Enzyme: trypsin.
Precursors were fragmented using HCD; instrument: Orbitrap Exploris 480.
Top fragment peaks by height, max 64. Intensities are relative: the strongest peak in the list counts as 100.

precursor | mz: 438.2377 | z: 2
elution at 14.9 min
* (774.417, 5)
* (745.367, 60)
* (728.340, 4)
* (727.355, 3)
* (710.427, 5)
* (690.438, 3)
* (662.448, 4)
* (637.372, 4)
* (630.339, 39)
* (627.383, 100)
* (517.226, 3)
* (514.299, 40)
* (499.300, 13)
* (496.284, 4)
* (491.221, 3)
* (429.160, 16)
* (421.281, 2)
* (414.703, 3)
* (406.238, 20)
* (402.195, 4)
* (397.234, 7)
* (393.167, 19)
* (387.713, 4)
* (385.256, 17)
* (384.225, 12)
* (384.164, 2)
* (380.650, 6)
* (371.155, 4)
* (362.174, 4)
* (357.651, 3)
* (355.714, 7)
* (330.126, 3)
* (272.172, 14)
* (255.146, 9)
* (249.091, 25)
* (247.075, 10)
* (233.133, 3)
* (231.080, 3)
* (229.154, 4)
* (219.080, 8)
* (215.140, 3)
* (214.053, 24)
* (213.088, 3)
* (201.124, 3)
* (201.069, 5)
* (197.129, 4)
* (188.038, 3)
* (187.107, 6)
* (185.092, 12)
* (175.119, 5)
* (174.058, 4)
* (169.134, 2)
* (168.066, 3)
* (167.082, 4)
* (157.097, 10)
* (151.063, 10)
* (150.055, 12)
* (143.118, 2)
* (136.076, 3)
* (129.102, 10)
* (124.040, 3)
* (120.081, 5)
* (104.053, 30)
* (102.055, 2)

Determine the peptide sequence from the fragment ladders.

Charge 2+ and m/z 438.2377 put the neutral mass of the precursor at 874.461 Da.

Take water plus a proton (19.018) as the start and read the y series from the C-terminus:
y1 175.119: +156.101 = R
y2 272.172: +97.053 = P
y3 385.256: +113.084 = L/I
y4 514.299: +129.043 = E
y5 627.383: +113.084 = L/I
y6 774.417: +147.034 = M(+15.99)
From the final y ion to the full peptide (MH+): 101.05 = T

The b-ion series, read from the N-terminus, with a start of 1.007 (one proton):
b2 249.091: +248.084 = possibly M(+15.99) + T (order not shown)
b3 362.174: +113.083 = L/I
b4 491.221: +129.047 = E
End of the b ladder to MH+ - H2O: 366.24 = a gap that this step does not resolve

The peptide TM(ox)IEIPR is the match, with a theoretical mass of 874.458 Da. The mass differences alone cannot distinguish L from I.

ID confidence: secure, 99%
Annotation: 627.38 (y5), 514.30 (y4), 104.05 (Imm-M), 249.09 (b2), 406.24 (precursor-CH4SO(2+)), 385.26 (y3), 272.17 (y2), 185.09 (b2-CH4SO), 255.15 (y2-NH3), 355.71 (y6-CH4SO(2+)), 175.12 (y1), 774.42 (y6), 387.71 (y6(2+)), 362.17 (b3), 496.28 (y4-H2O), 231.08 (b2-H2O), 491.22 (b4), 102.06 (Imm-E)